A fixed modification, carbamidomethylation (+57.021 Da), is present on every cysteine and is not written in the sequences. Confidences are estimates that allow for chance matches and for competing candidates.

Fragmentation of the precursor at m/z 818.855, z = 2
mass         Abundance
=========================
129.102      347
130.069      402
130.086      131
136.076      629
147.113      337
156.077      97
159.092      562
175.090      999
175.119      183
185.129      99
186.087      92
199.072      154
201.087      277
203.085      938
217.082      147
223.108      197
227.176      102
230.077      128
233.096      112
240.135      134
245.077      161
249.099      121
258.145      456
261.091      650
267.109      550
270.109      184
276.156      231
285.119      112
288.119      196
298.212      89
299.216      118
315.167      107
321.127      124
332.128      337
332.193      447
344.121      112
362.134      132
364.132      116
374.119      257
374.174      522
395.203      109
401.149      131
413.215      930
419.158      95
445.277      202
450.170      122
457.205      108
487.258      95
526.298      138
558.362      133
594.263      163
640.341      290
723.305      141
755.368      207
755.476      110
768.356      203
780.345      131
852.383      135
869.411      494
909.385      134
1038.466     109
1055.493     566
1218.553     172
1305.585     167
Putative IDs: {"MAESYWNDNIHEK": 0.99}
Elemental formula: C71H101N19O24S
Backbone bonds with an ion: 11 of 12
Precursor neutral mass: 1635.695 Da
Cleavage: one end was not made by the enzyme
Stretches of unproven order: M1-A2
Marked peaks:
y1-H2O: 129.10
y1-NH3: 130.09
imm Y: 136.08
y1: 147.11
imm W: 159.09
a2: 175.09
internal ES-H2O: 199.07
internal AE: 201.09
b2: 203.09
internal ES: 217.08
internal ND: 230.08
internal HE-H2O: 249.10
y2-H2O: 258.15
internal HE: 267.11
internal AES-H2O: 270.11
y2: 276.16
internal AES: 288.12
b3: 332.13
internal NDN: 344.12
y3-H2O: 395.20
b4-H2O: 401.15
y3: 413.22
b4: 419.16
internal NDNI: 457.21
y4: 526.30
y5: 640.34
y6: 755.37
y7-NH3: 852.38
y7: 869.41
y8-NH3: 1038.47
y8: 1055.49
y9: 1218.55
y10: 1305.59

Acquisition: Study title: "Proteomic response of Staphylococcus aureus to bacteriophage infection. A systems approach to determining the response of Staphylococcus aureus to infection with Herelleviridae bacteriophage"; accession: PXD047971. The sample was taken from Staphylococcus aureus. Experimental condition: strain: SA191REV (sequence type 239); material: cells; medium: LB. Proteins were cut into peptides with trypsin. Acquisition instrument: Q Exactive HF.